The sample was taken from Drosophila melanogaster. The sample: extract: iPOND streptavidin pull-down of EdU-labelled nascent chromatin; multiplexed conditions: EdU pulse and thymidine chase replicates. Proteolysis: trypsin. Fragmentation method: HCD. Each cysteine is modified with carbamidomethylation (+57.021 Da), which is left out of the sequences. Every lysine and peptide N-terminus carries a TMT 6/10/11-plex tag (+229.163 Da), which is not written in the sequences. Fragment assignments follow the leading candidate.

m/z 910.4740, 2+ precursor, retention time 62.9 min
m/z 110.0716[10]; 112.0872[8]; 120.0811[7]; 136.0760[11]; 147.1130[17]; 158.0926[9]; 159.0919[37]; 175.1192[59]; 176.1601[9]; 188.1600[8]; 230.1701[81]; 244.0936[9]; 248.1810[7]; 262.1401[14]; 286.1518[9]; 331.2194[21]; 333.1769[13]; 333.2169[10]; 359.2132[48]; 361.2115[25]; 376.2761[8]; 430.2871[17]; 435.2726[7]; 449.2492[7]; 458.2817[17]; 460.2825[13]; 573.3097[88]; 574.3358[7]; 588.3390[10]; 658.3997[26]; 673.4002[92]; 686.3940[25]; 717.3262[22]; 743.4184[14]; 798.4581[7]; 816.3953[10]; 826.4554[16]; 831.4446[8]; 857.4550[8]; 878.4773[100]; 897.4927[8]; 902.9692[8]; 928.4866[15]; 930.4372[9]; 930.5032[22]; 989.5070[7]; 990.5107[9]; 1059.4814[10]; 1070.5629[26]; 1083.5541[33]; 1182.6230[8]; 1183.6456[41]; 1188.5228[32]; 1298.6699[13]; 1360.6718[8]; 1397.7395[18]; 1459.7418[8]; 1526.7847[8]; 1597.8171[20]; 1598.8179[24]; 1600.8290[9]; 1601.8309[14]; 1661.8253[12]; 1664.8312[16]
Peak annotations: 175.1192 -> y(1) +R; 574.3358 -> y(5); 673.4002 -> y(6) +V; 930.5032 -> y(9) +AAD; 359.2132 -> b(1) +E; 458.2817 -> b(2) +V; 573.3097 -> b(3) +D; 686.3940 -> b(4) +I; 743.4184 -> b(5) +G; 158.0926 -> y(1)-17; 286.1518 -> y(2)-17; 1070.5629 -> y(11)-64; 1183.6456 -> y(12)-64; 1298.6699 -> y(13)-64; 1397.7395 -> y(14)-64; 826.4554 -> b(6)-64; 897.4927 -> b(7)-64; 1083.5541 -> b(9)-64; 1182.6230 -> b(10)-64; 331.2194 -> a(1); 430.2871 -> a(2); 658.3997 -> a(4); 878.4773 -> p-64(2+); 112.0872 -> immonium R-17; 230.1701 -> intact tag
Top candidate: EVDIGM(+15.99)AADVGTLQR 0.99
Mods: oxidation on M6
Theoretical neutral mass: 1818.9349 Da
Share of listed intensity explained: 62%
Bonds covered: 9 of 14
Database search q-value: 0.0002
From protein: Delta(3,5)-Delta(2,4)-dienoyl-CoA isomerase, mitochondrial (Dmel\CG9577, Q9W5W8)
Protein positions: 183-197